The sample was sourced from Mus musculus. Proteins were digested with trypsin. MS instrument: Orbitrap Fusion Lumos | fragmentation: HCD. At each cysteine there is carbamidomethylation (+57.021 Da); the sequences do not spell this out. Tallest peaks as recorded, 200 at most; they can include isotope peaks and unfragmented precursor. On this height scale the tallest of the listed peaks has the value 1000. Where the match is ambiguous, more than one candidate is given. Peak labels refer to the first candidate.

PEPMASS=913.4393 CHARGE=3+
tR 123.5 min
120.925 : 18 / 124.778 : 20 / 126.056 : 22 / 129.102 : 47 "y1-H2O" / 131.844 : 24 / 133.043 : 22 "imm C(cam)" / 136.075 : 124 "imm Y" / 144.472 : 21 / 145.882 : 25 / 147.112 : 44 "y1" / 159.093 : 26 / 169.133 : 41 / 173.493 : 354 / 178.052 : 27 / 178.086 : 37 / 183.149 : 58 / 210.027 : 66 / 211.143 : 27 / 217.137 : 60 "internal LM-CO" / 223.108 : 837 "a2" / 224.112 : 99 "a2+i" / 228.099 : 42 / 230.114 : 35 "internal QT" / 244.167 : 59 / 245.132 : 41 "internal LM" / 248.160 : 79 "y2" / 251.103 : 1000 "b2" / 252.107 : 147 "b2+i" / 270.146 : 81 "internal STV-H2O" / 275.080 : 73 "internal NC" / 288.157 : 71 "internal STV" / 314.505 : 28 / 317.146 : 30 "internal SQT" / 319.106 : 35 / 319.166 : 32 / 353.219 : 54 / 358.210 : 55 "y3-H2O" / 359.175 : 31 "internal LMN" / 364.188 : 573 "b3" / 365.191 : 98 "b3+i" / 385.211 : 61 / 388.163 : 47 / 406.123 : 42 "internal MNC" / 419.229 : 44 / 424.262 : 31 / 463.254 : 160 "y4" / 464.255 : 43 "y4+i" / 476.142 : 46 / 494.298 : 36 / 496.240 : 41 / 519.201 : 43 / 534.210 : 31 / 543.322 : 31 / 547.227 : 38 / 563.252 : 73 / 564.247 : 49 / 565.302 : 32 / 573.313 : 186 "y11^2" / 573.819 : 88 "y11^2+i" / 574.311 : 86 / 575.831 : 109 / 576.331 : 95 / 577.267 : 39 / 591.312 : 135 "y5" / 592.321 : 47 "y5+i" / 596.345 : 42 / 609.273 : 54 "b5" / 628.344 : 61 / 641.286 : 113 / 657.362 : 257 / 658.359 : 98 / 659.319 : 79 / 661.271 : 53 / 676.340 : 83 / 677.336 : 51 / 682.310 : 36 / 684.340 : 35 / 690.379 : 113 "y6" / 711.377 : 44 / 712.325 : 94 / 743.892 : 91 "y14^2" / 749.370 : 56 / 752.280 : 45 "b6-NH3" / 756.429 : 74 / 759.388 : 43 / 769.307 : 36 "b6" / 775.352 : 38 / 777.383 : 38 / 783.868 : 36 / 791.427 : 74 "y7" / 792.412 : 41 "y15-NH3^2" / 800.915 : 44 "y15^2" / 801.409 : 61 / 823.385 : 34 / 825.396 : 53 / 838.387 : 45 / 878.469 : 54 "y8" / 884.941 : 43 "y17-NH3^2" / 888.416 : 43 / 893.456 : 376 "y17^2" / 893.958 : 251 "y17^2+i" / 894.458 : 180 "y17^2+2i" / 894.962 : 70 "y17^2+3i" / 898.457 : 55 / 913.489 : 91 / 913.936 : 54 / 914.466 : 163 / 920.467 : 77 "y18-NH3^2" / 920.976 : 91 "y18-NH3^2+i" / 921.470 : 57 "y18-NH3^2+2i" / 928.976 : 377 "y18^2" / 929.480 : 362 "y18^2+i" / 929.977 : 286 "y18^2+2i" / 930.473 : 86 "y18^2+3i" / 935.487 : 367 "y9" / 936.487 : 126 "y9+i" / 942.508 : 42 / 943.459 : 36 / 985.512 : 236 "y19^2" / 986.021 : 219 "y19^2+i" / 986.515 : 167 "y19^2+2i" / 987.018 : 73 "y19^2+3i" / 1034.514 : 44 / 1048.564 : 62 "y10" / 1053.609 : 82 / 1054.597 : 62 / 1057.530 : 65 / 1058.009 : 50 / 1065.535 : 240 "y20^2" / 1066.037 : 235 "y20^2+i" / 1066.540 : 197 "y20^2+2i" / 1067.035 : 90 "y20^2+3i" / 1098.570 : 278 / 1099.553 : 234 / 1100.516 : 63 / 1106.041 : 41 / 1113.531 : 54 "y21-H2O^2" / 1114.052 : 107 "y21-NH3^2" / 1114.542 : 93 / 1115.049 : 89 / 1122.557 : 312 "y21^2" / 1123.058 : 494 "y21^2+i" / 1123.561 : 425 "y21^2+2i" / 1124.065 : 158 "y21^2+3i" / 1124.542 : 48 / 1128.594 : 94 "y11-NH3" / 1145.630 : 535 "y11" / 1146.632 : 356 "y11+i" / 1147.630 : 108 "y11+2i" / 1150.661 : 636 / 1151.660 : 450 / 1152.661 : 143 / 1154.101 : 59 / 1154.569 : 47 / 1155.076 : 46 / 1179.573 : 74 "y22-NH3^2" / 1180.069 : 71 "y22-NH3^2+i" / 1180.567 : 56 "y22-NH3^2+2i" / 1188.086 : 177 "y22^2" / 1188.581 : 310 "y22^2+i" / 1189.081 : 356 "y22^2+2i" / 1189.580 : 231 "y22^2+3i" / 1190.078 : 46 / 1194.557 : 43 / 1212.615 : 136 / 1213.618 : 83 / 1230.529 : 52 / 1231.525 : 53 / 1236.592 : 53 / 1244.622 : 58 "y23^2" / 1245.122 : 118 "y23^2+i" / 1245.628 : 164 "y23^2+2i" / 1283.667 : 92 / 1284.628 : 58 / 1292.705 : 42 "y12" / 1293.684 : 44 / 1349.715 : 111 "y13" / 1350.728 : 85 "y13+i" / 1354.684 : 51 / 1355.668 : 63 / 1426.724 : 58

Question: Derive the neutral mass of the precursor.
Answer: In daltons, 2737.296, from (m/z − 1.00728) × 3.

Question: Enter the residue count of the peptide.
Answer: Residue count: 25.

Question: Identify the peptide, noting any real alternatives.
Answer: SYLMNCLAGQNHGFPLGSTVQSQTK
How sure: confident, 99%